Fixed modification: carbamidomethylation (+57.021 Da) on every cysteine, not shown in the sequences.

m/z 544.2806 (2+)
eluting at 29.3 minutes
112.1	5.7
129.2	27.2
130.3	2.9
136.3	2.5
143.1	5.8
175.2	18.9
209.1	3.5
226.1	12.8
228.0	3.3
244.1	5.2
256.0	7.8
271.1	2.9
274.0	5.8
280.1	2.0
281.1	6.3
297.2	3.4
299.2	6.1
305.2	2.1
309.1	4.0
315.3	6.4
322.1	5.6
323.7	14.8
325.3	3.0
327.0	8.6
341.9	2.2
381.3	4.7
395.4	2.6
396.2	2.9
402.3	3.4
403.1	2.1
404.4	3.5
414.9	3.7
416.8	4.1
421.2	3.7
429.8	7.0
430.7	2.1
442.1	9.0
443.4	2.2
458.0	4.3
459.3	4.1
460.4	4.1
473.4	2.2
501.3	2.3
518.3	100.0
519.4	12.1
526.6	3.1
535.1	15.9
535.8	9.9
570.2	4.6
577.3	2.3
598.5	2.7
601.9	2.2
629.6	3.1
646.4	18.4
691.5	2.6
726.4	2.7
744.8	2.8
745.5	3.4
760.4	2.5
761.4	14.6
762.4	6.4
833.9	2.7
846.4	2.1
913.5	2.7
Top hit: (-17.03)-QGSADKPVFR
P(correct): 99%
Alternative assignments: nothing close
Modifications: cyclisation to pyroglutamate on the N-terminus; Calculated mass: 1086.5458 Da; Precursor mass error: +0.8 ppm; Share of listed intensity explained: 58%; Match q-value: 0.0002
Fragment annotation: y4 (518.3); y1 (175.2); y5 (646.4); precursor-H2O^2 (535.1); y5^2 (323.7); y6 (761.4); y4 iso1 (519.4); b5 (442.1); b4 (327.0); b3 (256.0); y6 iso1 (762.4); a4 (299.2); b1 (112.1); y2 (322.1); b6 (570.2); b4-H2O (309.1); y3 (421.2); b9 (913.5); y4-NH3 (501.3); y2-NH3 (305.2)

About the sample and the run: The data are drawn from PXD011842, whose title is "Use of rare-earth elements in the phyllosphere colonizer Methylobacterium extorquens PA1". Organism: Methylorubrum extorquens PA1. Experimental condition: strain: PA1; material: bacterial cells. Proteins were digested with trypsin. Acquisition details: instrument Orbitrap Fusion, fragmentation HCD. MS2 resolution: low (0.5 m/z tolerance).